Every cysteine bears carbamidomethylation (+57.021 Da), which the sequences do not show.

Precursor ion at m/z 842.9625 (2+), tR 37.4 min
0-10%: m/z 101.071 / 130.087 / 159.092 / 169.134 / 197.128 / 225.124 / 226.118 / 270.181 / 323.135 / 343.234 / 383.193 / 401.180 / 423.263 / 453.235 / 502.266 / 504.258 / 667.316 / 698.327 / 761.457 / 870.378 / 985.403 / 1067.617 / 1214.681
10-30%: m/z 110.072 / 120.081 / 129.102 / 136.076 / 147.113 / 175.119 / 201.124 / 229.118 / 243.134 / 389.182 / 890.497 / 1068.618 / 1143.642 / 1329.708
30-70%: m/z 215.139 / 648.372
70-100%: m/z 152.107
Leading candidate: ELIDAGK(cr)ELPQYIK, secure, 99%
Modified residues: crotonylation on K7
Molecular formula: C78H125N17O24
Calculated mass: 1683.9083 Da
Cleavages seen: 9 of 13
Source protein: Fumarate hydratase class I, anaerobic (fumB, P14407)
Location: 402-415
Organism: Escherichia coli
Observed mass: 1683.910 Da
Order not fixed by the main ion series: E1-L2, G6-K7, P10-Q11, Y12-I13
Fragment assignments: 147.113 (y(1)) | 423.263 (y(3)) | 648.372 (y(5)) | 761.457 (y(6)) | 890.497 (y(7)) | 1143.642 (y(9)) | 1214.681 (y(10)) | 1329.708 (y(11)) | 243.134 (b(2)) | 129.102 (y(1)-H2O) | 130.087 (y(1)-NH3) | 1068.618 (y(8)-H2O) | 225.124 (b(2)-H2O) | 453.235 (b(4)-H2O) | 215.139 (a(2)) | 201.124 (ID-CO internal) | 226.118 (PQ internal) | 229.118 (ID internal) | 383.193 (GK(cr)E internal) | 389.182 (PQY internal) | 502.266 (LPQY internal) | 101.071 (immonium Q) | 136.076 (immonium Y)

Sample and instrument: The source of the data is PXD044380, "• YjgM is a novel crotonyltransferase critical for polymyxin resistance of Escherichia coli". The sample was prepared from Escherichia coli. The study asks whether lysine crotonylation occurs in Escherichia coli and how the crotonyltransferase YjgM affects polymyxin resistance through crotonylation of PmrA. Crotonylated peptides were enriched from whole-cell protein digests and analysed by LC-MS/MS. Only one wild-type run is deposited here. Experimental condition: material: whole-cell protein; genotype: wild type; extract: crotonyl-lysine peptide enrichment. Enzyme used for proteolysis: trypsin. Instrument used: Q Exactive. Fragmentation used: HCD.